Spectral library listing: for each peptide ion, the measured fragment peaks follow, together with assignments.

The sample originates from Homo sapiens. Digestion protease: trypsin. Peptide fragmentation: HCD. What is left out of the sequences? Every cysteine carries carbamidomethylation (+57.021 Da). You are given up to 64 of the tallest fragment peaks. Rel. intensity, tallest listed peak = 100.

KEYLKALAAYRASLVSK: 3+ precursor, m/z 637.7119
110.07	5	?
120.08	14	?
129.10	62	y1-H2O
130.09	12	y1-NH3
136.08	17	immonium Y
147.11	21	y1
185.13	5	?
199.18	75	?
216.13	4	y2-H2O
227.18	20	?
233.17	4	?
234.15	29	y2
240.13	12	b2-H2O
243.11	7	?
258.15	6	b2
262.14	4	?
284.01	11	?
289.03	4	?
313.03	6	?
350.98	18	?
448.20	22	?
465.96	4	?
477.24	17	?
485.26	5	?
496.99	4	?
505.25	11	?
533.82	5	?
534.29	13	b4
552.00	5	y15³⁺
561.29	12	?
576.31	5	?
584.33	4	?
589.01	4	?
589.68	5	?
595.35	5	?
608.33	5	?
611.33	5	?
611.83	9	?
625.37	24	y12²⁺
631.71	13	precursor-H2O³⁺
632.04	37	precursor-NH3³⁺
689.41	32	y13²⁺
692.33	27	?
699.37	4	?
733.41	7	b13²⁺
745.96	6	y14²⁺
757.41	12	?
789.96	17	b14²⁺
790.45	13	?
791.40	18	?
827.49	27	y15²⁺
828.48	16	?
839.50	25	b15²⁺
883.01	12	b16²⁺
892.01	24	y16²⁺
920.44	24	?
1013.55	6	?
1031.49	7	?
1049.49	100	?
1061.39	4	?
1065.61	6	y10
1178.68	5	y11
1215.66	5	?
1249.73	11	y12
Match probability: 0.99

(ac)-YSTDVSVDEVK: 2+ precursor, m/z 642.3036
101.07	16	?
102.05	28	immonium E
110.07	15	?
116.07	15	?
120.08	30	?
129.10	56	y1-H2O
130.09	21	y1-NH3
136.08	93	immonium Y
143.08	14	?
147.11	39	y1
161.09	14	int ST-CO
171.08	19	int ST-H2O
175.09	10	?
175.12	27	?
178.09	100	a1
185.09	5	?
187.11	20	int VS
189.09	22	int ST
199.07	5	int TD-H2O
201.09	25	?
201.12	16	?
206.08	42	b1
213.09	6	?
215.14	5	?
217.08	15	int TD
231.10	25	?
245.08	21	int DE
246.18	28	y2
268.09	12	?
272.16	11	?
275.10	10	b2-H2O
284.12	10	int DVS-H2O
286.10	33	int STD-H2O
293.11	19	b2
296.16	10	?
299.11	6	?
302.13	13	int DVS
304.11	29	int STD
304.16	11	?
339.08	5	?
339.17	5	?
344.14	12	int VDE
348.15	11	?
357.21	12	y3-H2O
358.14	11	?
375.22	13	y3
376.15	6	b3-H2O
431.18	17	int SVDE
432.22	5	?
490.25	22	y4
491.17	14	b4-H2O
491.25	5	?
503.26	19	?
530.24	5	?
589.31	13	y5
616.33	13	?
676.35	64	y6
731.36	16	?
775.41	26	y7
860.40	12	?
890.45	22	y8
891.43	11	?
991.48	12	y9
1078.51	13	y10
Match probability: 0.99

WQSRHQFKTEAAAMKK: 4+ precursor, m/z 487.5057
129.10	100	y1-H2O
130.09	18	y1-NH3
132.08	26	?
147.11	26	y1
159.09	61	immonium W
170.06	33	?
204.11	8	?
255.02	16	?
260.14	8	int MK
275.21	9	y2
298.12	8	b2-NH3
366.98	7	?
395.19	5	?
406.25	18	y3
452.22	17	?
452.56	7	?
455.90	5	?
455.97	15	?
464.96	24	?
467.23	7	b11³⁺
475.91	5	?
477.28	23	y4
478.75	30	?
478.99	29	?
480.76	8	y9-NH3²⁺
480.91	6	?
481.57	9	?
481.91	7	?
483.25	53	precursor-NH3⁴⁺
483.50	32	precursor-NH3⁴⁺+i
485.23	7	?
496.99	15	?
509.26	5	int QSRH
538.95	8	?
541.27	6	b8-NH3²⁺
544.96	46	y14³⁺
548.32	18	y5
558.27	5	b4
578.79	7	?
579.29	8	?
581.97	19	?
587.64	19	y15³⁺
588.31	18	?
606.98	7	?
619.36	15	y6
642.83	6	?
647.31	7	?
651.32	6	?
656.32	8	b10-NH3²⁺
671.83	7	?
672.33	18	?
672.81	15	?
680.35	5	?
691.83	7	b11-NH3²⁺
707.46	7	?
727.35	6	b12-NH3²⁺
735.87	14	b12²⁺
748.39	5	y7
762.86	17	b13-NH3²⁺
771.38	5	b13²⁺
849.44	6	y8
944.48	6	?
946.46	5	?
1423.41	7	?
Match probability: 0.99

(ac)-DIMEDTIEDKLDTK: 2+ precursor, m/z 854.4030
104.05	40	immonium M
129.10	26	y1-H2O
130.09	10	y1-NH3
136.08	4	?
147.11	16	y1
169.13	6	?
187.14	4	?
217.08	6	int DT
217.14	12	int IM-CO
225.12	6	?
230.15	8	y2-H2O
233.09	6	int ME-CO
243.13	11	a2
244.13	5	int DK
245.08	6	int ED
245.13	7	int IM
248.16	54	y2
261.09	24	int ME
271.13	100	b2
312.16	4	?
328.11	5	int EDT-H2O
346.12	5	int EDT
355.16	4	int EDK-H2O
357.21	5	int DKL
363.19	13	y3
373.17	4	int EDK
374.17	13	a3
376.12	15	int MED
402.17	32	b3
441.19	5	?
459.15	4	?
472.24	4	int DKLD
476.27	10	y4
477.16	4	int MEDT
486.26	5	int IEDK
531.21	10	b4
601.28	6	?
604.36	20	y5
644.81	3	y11-H2O²⁺
653.82	5	y11²⁺
702.33	5	?
714.36	4	?
719.40	13	?
719.84	6	?
729.27	7	b6-H2O
747.28	7	b6
815.41	9	?
830.42	7	y7-H2O
842.35	4	?
848.43	27	y7
930.45	7	?
935.48	3	?
961.52	16	y8
962.53	5	?
1059.48	6	?
1062.56	16	y9
1159.57	4	?
1160.55	4	?
1177.59	24	y10
1190.51	6	?
1288.63	10	y11-H2O
1306.64	24	y11
1437.69	9	y12
1460.64	5	b12
Match probability: 0.99

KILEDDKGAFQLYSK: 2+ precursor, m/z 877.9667
120.08	12	immonium F
129.10	100	y1-H2O
130.09	6	y1-NH3
147.11	14	y1
150.26	6	?
194.11	7	?
197.16	20	?
234.14	57	y2
238.63	9	?
242.19	9	b2
243.13	9	int LE
284.01	12	?
294.18	11	?
355.27	14	b3
372.99	10	?
391.56	12	?
397.21	61	y3
454.97	37	?
494.22	16	?
495.23	18	?
510.29	16	y4
583.27	11	?
584.28	19	?
599.34	39	b5
678.93	17	?
714.36	48	b6
747.41	11	?
757.38	98	y13²⁺
761.39	18	b13²⁺
785.42	14	y6
804.92	14	b14²⁺
813.92	43	y14²⁺
818.43	13	?
838.02	13	?
868.97	13	precursor-H2O²⁺
869.46	51	precursor-NH3²⁺
913.48	53	y8
914.50	12	?
1015.36	12	?
1041.57	53	y9
1117.58	15	b10
1152.01	12	?
1156.60	40	y10
1245.64	12	b11
1271.62	16	y11
1272.63	19	y11+i
1293.36	12	?
1358.73	21	b12
1400.68	21	y12
1513.74	41	y13
1521.80	36	b13
Match probability: 0.99

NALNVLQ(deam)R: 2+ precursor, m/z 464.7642
110.07	17	?
113.07	9	?
116.07	6	?
120.08	33	?
129.10	24	?
136.08	3	?
141.07	21	?
147.11	3	?
157.10	6	?
157.13	6	?
158.09	82	a2
161.07	7	?
169.06	5	b2-NH3
169.10	8	?
175.12	45	y1
186.09	49	b2
187.11	10	?
215.10	16	?
228.13	7	int LN
229.13	6	?
235.08	10	?
240.13	12	?
246.16	70	?
252.11	16	?
271.18	3	a3
281.16	10	b3-H2O
282.14	11	b3-NH3
299.17	36	b3
300.17	7	?
304.16	16	y2
327.20	3	int LNV
340.16	3	?
343.02	11	?
347.18	7	?
348.17	3	?
357.19	17	?
360.03	3	?
361.03	19	?
365.19	16	?
375.20	78	?
396.19	3	b4-NH3
400.22	3	y3-NH3
417.25	53	y3
431.09	27	?
447.12	3	?
474.27	13	?
495.25	6	b5-NH3
512.27	5	?
516.31	30	y4
530.33	12	?
531.29	61	?
553.25	6	?
585.30	6	?
613.33	12	y5-NH3
617.36	34	?
630.36	100	y5
642.32	9	?
660.33	11	?
716.43	30	?
743.44	99	y6
814.48	6	y7
824.46	36	?
831.46	12	?
886.38	3	?
Match probability: 0.99